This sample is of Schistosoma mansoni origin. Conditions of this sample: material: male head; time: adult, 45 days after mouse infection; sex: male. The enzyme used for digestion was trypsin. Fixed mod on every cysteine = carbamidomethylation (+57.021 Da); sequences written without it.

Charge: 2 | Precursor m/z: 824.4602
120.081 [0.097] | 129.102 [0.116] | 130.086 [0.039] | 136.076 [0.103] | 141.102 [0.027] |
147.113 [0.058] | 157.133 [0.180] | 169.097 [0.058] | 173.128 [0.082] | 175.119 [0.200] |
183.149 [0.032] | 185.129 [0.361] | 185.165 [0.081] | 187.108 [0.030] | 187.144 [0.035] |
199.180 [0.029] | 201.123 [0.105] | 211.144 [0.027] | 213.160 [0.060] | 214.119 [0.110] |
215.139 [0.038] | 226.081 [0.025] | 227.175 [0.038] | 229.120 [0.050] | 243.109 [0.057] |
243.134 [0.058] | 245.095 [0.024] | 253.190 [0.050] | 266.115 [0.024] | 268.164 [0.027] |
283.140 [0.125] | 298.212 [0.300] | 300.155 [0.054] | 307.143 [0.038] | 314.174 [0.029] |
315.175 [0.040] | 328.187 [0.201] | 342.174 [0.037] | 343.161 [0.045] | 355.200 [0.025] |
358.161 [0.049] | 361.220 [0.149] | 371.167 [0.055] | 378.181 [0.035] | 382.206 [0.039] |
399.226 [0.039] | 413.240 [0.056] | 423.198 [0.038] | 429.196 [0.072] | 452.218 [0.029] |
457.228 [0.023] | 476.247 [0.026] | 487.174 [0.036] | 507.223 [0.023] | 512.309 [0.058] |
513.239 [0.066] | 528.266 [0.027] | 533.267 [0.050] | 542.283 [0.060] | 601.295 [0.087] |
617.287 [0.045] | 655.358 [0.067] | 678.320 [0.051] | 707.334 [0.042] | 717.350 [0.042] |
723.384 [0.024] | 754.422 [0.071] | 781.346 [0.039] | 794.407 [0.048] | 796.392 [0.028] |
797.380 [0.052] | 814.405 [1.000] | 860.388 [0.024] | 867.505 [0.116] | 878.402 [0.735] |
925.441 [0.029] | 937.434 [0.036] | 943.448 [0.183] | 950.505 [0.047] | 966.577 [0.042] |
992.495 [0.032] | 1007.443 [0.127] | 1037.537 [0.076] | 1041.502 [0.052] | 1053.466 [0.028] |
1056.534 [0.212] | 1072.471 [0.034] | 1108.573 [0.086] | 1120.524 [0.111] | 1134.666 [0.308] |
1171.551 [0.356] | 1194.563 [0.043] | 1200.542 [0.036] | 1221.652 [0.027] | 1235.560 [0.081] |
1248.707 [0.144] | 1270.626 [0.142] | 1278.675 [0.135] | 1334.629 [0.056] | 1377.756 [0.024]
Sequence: VNSVNPAVIVTELHR (0.90)
Mods: none | Precursor error: -2.8 ppm | Share of listed intensity explained: 14% | Cleavages seen: 8 of 14 | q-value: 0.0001 | Organism: Schistosoma mansoni | Neutral mass: 1646.906 Da | Order taken from the database: V1-N2, S3-V4, P6-A7, T11-H14
Annotation: 175.12 y1, 655.36 y5, 754.42 y6, 867.51 y7, 966.58 y8, 1134.67 y10, 1248.71 y11, 214.12 b2, 283.14 b3-H2O, 382.21 b4-H2O